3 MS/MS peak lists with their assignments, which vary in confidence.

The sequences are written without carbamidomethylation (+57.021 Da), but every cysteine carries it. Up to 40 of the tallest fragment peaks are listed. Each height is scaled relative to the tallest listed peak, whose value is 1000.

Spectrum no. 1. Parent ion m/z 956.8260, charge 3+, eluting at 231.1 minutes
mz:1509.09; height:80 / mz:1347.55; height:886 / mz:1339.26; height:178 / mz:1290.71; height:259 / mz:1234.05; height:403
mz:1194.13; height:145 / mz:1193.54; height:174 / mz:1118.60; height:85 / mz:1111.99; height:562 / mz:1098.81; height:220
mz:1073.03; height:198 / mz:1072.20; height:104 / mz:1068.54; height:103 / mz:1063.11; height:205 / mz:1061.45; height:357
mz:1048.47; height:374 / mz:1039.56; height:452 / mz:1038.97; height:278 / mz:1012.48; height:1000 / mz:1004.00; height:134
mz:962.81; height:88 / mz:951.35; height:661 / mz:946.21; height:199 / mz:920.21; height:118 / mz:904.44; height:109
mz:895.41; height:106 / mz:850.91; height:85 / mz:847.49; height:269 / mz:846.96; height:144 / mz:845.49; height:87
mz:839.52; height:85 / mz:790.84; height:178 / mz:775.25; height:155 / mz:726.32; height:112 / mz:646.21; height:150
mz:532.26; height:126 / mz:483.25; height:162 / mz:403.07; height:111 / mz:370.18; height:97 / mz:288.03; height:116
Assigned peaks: 288.03 y2 +IR, 403.07 y3 +D, 532.26 y4 +E, 646.21 y5 +N, 845.49 y7 +AQ, 1061.45 y9 +DT, 1072.20 y19++, 1193.54 y22++ +N[+0.9840]GA, 370.18 b4, 483.25 b5 +L, 726.32 b8 +N[+0.9840]GA, 839.52 b9 +L, 790.84 b16++, 846.96 b17++ +L, 904.44 b18++ +D, 1012.48 b20++ +DT, 1048.47 b21++ +A, 1111.99 b22++ +Q, 1234.05 b24++ +NE, 1347.55 b26++ +DI, 1063.11 y19-H2O++, 895.41 b18-H2O++, 1038.97 b21-H2O++, 1004.00 b20-H2O++ or b20-NH3++
Best hit: ALNALN[+0.9840]GALLDELAQALDDTAQNEDIR
Confidence: high, 85%
Elemental formula: C120H198N34O47; Precursor mass error: +14.4 ppm; Protein's organism: Desulfococcus multivorans; Neutral mass: 2867.456 Da

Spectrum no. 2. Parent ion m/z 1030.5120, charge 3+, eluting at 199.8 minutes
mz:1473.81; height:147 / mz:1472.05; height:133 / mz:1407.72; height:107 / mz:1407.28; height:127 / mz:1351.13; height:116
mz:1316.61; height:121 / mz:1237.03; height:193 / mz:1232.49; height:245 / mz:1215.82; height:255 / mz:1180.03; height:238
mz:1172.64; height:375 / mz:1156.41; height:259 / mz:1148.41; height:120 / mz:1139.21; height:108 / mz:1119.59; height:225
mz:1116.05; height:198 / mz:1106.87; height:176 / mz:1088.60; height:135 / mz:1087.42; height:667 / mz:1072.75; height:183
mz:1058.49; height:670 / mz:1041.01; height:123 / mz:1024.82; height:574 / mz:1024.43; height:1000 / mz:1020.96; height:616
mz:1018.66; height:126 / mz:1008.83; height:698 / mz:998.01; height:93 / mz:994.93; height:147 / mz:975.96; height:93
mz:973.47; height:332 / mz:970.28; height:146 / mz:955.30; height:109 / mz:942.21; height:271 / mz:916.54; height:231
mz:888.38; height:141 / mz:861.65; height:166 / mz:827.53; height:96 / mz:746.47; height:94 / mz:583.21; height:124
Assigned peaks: 746.47 y6, 916.54 y8 +GI, 973.47 y9 +G, 1072.75 y10 +V, 970.28 y17++, 1148.41 y20++ +DEI, 1008.83 b17++, 1058.49 b18++ +V, 1087.42 b19++ +G, 1237.03 b22++ +GIE, 1351.13 b24++ +EV, 1407.28 b25++ +L, 1472.05 b26++ or y26-NH3++, 1024.43 prec-H2O+++
Best hit: EIVEGKHDEIPEQAFYMVGGIEEVLEK at M+1
Confidence: moderate, 80%
Alternative assignments: EIVEGKHDEIPEQ[+0.9840]AFYMVGGIEEVLEK (very low, 10%)
Protein's organism: Desulfococcus multivorans; Neutral mass: 3088.514 Da (M+1 peak)

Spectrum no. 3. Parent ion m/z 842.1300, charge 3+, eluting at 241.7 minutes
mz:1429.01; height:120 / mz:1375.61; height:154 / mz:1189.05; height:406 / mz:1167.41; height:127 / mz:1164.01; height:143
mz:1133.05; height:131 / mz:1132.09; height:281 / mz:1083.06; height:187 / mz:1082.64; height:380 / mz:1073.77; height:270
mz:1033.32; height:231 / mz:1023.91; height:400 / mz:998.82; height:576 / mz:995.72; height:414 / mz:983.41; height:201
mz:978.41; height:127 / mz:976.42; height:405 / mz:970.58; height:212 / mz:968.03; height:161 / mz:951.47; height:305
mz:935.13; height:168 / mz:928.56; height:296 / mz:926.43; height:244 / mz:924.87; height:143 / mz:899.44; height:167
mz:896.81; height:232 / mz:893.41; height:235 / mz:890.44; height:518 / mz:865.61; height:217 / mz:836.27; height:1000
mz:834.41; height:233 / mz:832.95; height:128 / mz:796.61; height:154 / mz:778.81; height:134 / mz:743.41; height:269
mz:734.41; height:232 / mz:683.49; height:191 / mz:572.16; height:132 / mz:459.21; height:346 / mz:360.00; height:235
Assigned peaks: 360.00 y3 +VNK, 459.21 y4 +V, 572.16 y5 +L, 928.56 y9, 951.47 b9, 834.41 b16++, 890.44 b17++ +L, 976.42 b19++ +AT, 1033.32 b20++ +L, 1082.64 b21++ +V, 1132.09 b22++ +V, 1189.05 b23++ +N, 1023.91 b20-H2O++, 1073.77 b21-H2O++, 926.43 b18++ or y18-H2O++
Best hit: MGRPLVIIAEDVDGEALATLVVNK at M+1
Confidence: high, 90%
Elemental formula: C111H191N29O35S; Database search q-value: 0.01; Protein's organism: Desulfococcus multivorans; Neutral mass: 2523.368 Da (M+1 peak)

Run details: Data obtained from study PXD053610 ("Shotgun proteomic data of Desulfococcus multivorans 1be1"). Origin (species): Desulfococcus multivorans DSM 2059. Sample details: strain: 1be1 (DSM 2059); material: cells; extract: whole-cell lysate, tryptic digest (soluble proteins, shotgun). The peptides result from digestion with trypsin. Source instrument: Bruker Daltonics amaZon series. Fragment tolerance: 0.5 m/z.